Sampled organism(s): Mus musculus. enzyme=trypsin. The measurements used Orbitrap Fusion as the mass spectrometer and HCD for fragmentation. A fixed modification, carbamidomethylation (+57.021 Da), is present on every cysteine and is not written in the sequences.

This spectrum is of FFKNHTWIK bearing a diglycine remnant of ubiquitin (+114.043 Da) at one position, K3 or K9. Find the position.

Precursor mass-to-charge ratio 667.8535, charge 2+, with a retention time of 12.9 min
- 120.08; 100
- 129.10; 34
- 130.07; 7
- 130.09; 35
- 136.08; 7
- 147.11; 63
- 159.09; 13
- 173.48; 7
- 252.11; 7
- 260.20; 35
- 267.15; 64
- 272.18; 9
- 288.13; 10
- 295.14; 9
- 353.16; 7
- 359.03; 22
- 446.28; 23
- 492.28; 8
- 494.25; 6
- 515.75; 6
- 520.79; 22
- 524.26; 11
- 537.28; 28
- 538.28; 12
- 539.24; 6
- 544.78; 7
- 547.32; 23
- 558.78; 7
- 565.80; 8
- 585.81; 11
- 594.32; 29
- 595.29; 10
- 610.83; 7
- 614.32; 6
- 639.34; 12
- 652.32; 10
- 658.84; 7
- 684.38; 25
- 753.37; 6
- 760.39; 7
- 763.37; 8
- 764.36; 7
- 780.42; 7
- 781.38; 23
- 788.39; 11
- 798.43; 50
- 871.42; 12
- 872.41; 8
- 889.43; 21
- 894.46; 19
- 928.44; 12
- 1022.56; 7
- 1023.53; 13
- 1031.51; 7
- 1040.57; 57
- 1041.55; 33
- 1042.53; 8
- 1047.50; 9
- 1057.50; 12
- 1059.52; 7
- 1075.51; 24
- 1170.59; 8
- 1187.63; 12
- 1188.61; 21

y1+ at 147.11, y2+ at 260.20 and y5+ at 684.38 can be matched with the modification on K3, but not with it on K9. The modification is located at K3, i.e. FFK[+114.0429]NHTWIK.

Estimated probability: 99%
Peaks accounted for: 120.08 is imm F | 129.10 is y1-H2O+ | 130.09 is y1-NH3+ | 147.11 is y1+ | 159.09 is imm W | 252.11 is int(NH) | 260.20 is y2+ | 267.15 is a2+ | 288.13 is int(TW) | 295.14 is b2+ | 353.16 is int(NHT) | 446.28 is y3+ | 494.25 is int(K[+114.0429]NH) | 520.79 is y7++ | 537.28 is b3+ | 538.28 is int(HTWI) | 539.24 is int(NHTW) | 547.32 is y4+ | 594.32 is y8++ | 595.29 is int(K[+114.0429]NHT) | 658.84 is parent-H2O++ | 684.38 is y5+ | 760.39 is a5+ | 780.42 is y6-H2O+ | 788.39 is b5+ | 798.43 is y6+ | 871.42 is b6-H2O+ | 872.41 is b6-NH3+ | 889.43 is b6+ | 1022.56 is y7-H2O+ | 1023.53 is y7-NH3+ | 1040.57 is y7+ | 1057.50 is b7-H2O+ | 1075.51 is b7+ | 1170.59 is b8-H2O+ | 1187.63 is y8+ | 1188.61 is b8+